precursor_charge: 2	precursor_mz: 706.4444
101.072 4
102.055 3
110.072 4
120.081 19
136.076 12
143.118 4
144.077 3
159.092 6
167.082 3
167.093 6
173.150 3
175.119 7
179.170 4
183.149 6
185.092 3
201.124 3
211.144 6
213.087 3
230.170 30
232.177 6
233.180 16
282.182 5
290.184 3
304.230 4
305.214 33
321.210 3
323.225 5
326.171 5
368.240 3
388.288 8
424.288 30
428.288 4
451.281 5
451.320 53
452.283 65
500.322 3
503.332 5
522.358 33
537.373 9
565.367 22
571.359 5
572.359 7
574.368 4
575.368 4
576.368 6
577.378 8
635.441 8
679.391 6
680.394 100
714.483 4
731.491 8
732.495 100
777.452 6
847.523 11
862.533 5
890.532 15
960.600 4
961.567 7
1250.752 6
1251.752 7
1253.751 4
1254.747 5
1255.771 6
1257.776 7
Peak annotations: 120.081 (F immonium); 183.149 (internal-PL-CO); 185.092 (internal-DP-CO); 211.144 (internal-PL); 213.087 (internal-DP); 282.182 (internal-PLA); 305.214 (tag ion); 326.171 (internal-IDP); 424.288 (a1); 451.320 (y1); 452.283 (b1); 522.358 (y2); 537.373 (a2); 565.367 (b2); 635.441 (y3); 680.394 (b3); 714.483 (y4-H2O); 732.495 (y4); 777.452 (b4); 847.523 (y5); 862.533 (a5); 890.532 (b5); 960.600 (y6); 961.567 (b6)
Top candidate: [+304.2071]-FIDPLAK[+304.2071] (0.99)
Modified residues: a TMTpro tag on the N-terminus and a TMTpro tag on K7; Elemental formula: C55[13C]14H112N10[15N]4O16; Cleavages seen: 6 of 6; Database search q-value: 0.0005; Protein's organism: Homo sapiens; Residues whose order the peaks leave open: none

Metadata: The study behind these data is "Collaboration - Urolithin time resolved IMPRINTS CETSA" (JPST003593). Origin (species): Homo sapiens. The sample: strain: HEK293; material: cells; fraction: 18. The proteins had been digested by trypsin. The mass spectrometer used was Q Exactive, with HCD as the fragmentation method.